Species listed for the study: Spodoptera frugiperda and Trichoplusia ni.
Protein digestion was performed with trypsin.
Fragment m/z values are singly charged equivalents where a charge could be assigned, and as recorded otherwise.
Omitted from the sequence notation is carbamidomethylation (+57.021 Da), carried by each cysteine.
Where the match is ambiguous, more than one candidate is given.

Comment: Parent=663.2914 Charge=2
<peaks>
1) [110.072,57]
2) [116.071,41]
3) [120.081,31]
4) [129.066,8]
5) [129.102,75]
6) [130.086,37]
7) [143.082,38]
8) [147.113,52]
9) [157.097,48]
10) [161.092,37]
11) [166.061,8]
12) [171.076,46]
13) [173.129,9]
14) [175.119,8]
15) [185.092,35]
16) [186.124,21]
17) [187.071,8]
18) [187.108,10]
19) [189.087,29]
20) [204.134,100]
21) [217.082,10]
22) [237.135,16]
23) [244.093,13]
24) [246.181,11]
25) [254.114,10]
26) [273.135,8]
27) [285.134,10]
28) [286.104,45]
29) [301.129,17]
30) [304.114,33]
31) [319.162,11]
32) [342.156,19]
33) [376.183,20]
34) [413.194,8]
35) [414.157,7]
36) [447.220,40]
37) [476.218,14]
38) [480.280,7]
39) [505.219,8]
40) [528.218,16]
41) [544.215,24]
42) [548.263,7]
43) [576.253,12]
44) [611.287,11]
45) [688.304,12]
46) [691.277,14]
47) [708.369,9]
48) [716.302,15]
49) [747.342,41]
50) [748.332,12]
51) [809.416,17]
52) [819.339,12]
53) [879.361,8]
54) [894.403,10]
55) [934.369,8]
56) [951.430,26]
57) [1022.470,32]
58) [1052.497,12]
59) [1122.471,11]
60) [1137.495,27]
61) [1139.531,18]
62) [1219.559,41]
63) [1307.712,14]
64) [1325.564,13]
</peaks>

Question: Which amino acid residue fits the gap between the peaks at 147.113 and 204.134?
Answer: They sit 57.021 apart, and that matches glycine (G) (residue mass 57.021).

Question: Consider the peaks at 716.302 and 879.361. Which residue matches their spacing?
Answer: The observed gap, 163.059, agrees with the residue mass of tyrosine (Y), 163.063.

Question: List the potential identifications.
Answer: STDAGFHYAGDGK
Match confidence: 0.99

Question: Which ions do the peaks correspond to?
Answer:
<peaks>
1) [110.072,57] imm(H)
2) [116.071,41] unassigned
3) [120.081,31] imm(F)
4) [129.066,8] int AG
5) [129.102,75] y1-H2O
6) [130.086,37] y1-NH3
7) [143.082,38] unassigned
8) [147.113,52] y1
9) [157.097,48] unassigned
10) [161.092,37] a2
11) [166.061,8] unassigned
12) [171.076,46] b2-H2O
13) [173.129,9] unassigned
14) [175.119,8] unassigned
15) [185.092,35] unassigned
16) [186.124,21] y2-H2O
17) [187.071,8] int DA
18) [187.108,10] y2-NH3
19) [189.087,29] b2
20) [204.134,100] y2
21) [217.082,10] int TD
22) [237.135,16] unassigned
23) [244.093,13] int DAG
24) [246.181,11] unassigned
25) [254.114,10] unassigned
26) [273.135,8] int HY-CO
27) [285.134,10] int FH
28) [286.104,45] b3-H2O
29) [301.129,17] int HY
30) [304.114,33] b3
31) [319.162,11] y3
32) [342.156,19] int GFH
33) [376.183,20] y4
34) [413.194,8] int AGFH
35) [414.157,7] b5-H2O
36) [447.220,40] y5
37) [476.218,14] y9(2+)
38) [480.280,7] unassigned
39) [505.219,8] int GFHY
40) [528.218,16] unassigned
41) [544.215,24] unassigned
42) [548.263,7] unassigned
43) [576.253,12] unassigned
44) [611.287,11] unassigned
45) [688.304,12] a7
46) [691.277,14] unassigned
47) [708.369,9] unassigned
48) [716.302,15] b7
49) [747.342,41] y7
50) [748.332,12] unassigned
51) [809.416,17] unassigned
52) [819.339,12] unassigned
53) [879.361,8] b8
54) [894.403,10] y8
55) [934.369,8] unassigned
56) [951.430,26] y9
57) [1022.470,32] y10
58) [1052.497,12] unassigned
59) [1122.471,11] unassigned
60) [1137.495,27] y11
61) [1139.531,18] unassigned
62) [1219.559,41] unassigned
63) [1307.712,14] unassigned
64) [1325.564,13] unassigned
</peaks>

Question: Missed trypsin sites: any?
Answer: Count: 0.

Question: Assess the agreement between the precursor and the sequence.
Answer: Since the calculated m/z is 663.2915, the error works out to -0.1 ppm.

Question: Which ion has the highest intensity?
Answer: The signal at m/z 204.134 corresponds to y2, namely the last 2 residues (GK), charge 1+.